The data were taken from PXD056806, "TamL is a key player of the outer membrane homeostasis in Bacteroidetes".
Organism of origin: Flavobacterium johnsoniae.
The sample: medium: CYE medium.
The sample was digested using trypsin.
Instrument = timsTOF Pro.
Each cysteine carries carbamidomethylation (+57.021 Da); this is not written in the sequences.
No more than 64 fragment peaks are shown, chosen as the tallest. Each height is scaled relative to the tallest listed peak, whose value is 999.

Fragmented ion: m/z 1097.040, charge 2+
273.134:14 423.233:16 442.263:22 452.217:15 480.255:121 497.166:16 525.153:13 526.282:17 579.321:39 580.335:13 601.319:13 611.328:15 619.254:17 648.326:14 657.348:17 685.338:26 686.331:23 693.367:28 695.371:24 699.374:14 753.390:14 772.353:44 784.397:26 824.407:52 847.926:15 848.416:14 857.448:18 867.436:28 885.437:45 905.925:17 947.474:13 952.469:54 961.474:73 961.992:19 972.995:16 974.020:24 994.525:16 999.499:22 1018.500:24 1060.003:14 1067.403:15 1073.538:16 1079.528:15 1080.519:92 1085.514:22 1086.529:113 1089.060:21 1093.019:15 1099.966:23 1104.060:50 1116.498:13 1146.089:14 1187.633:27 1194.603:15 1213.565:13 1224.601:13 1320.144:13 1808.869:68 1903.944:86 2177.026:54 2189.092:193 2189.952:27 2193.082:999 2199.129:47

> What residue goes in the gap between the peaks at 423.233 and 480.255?
A gap of 57.022 fits glycine (G), residue mass 57.021.

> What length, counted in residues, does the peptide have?
20 amino acid residues.

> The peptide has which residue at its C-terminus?
The residue is arginine (R).

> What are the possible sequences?
#1 GDVIGGWSLNLEQMNVGFTR 99%

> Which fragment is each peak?
- 423.233: y3
- 480.255: y4
- 579.321: y5
- 693.367: y6
- 824.407: y7
- 952.469: y8
- 1194.603: y10
- 847.926: y14++
- 1808.869: y16
- 961.474: y17++
- 685.338: b7
- 772.353: b8
- 885.437: b9
- 999.499: b10
- 1903.944: y17-H2O
- 1060.003: y19-NH3++
- 867.436: b9-H2O
- 1224.601: b12-NH3
- 857.448: a9
- 2193.082: parent

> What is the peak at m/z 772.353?
m/z 772.353 corresponds to b8, i.e. the first 8 residues (GDVIGGWS), charge 1+.

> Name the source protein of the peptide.
Peptidoglycan/LPS O-acetylase OafA/YrhL, contains acyltransferase and SGNH-hydrolase domains (SAMN05444388_104198, A0A1M5MJX2), residues 198 to 217.

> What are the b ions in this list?
b7, b8, b9 and b10.